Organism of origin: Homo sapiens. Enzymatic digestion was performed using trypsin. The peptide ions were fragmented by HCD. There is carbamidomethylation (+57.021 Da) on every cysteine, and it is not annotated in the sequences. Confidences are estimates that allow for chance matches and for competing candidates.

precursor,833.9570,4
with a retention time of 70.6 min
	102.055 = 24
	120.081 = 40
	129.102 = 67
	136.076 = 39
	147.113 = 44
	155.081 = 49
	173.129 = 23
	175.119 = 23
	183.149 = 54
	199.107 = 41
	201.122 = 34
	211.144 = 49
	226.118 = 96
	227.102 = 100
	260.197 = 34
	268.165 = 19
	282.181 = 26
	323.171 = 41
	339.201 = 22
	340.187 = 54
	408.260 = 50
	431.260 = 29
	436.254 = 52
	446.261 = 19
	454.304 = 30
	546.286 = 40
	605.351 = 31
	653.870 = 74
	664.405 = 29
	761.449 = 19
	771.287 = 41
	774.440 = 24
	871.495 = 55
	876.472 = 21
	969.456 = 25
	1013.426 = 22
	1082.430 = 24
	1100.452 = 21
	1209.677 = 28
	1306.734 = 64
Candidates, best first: {"GIPLATGDTSPEPELLPGAPLPPPKEVIN[+0.9840]GNIK": 0.85}
Modifications: deamidation on N29; Elemental formula: C151H246N36O48; Calculated monoisotopic mass: 3331.7915 Da; Error: +2.2 ppm; Order not fixed by the main ion series: G1-P3, L4-L16, P17-L21, K25-I28, G30-N31
Annotated peaks: {"226.118": "int(PGA)", "653.870": "y(12)^2", "129.102": "y(1)-18", "1306.734": "y(12)", "871.495": "y(17)^2", "340.187": "int(PEL)", "436.254": "y(12)^3", "147.113": "y(1)", "323.171": "int(PGAP)", "546.286": "y(5)", "260.197": "y(2)", "605.351": "y(11)^2", "664.405": "int(PPKEVI)", "431.260": "y(4)", "1209.677": "y(11)", "282.181": "int(PLA)", "102.055": "imm. E", "339.201": "y(9)^3", "268.165": "b(3)"}